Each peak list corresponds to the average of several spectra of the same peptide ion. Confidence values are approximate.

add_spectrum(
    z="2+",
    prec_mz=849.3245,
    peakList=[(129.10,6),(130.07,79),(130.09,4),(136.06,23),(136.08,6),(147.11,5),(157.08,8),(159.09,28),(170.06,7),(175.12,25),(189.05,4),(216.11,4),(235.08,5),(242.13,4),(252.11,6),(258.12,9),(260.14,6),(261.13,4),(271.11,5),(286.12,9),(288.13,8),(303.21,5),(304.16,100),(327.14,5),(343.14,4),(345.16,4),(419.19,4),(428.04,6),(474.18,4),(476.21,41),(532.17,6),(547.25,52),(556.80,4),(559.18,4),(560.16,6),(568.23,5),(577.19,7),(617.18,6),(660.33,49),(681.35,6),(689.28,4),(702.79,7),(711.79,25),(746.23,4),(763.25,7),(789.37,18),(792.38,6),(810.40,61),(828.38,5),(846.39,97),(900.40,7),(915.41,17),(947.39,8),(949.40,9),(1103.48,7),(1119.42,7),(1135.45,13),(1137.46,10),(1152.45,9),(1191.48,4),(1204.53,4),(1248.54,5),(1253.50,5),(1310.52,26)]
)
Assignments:
159.09 immonium W
175.12 y1
304.16 y2
419.19 y3
476.21 y4
547.25 y5
568.23 y10-H2O++
660.33 y6
789.37 y7
828.38 y8-H2O
846.39 y8
1135.45 y10-H2O
Top hit: (+100.02)-WT(+100.02)GM(+15.99)C(+57.02)GELAGDER (75%); (+100.02)-W(+15.99)T(+100.02)GMC(+57.02)GELAGDER (20%)
Positional isomers that this scan does not fully resolve.
From protein: Phosphoenolpyruvate-protein phosphotransferase (ptsI, P08839) | Position in protein: 498-510

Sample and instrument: Organism of origin: Escherichia coli. The peptide ions were fragmented by HCD.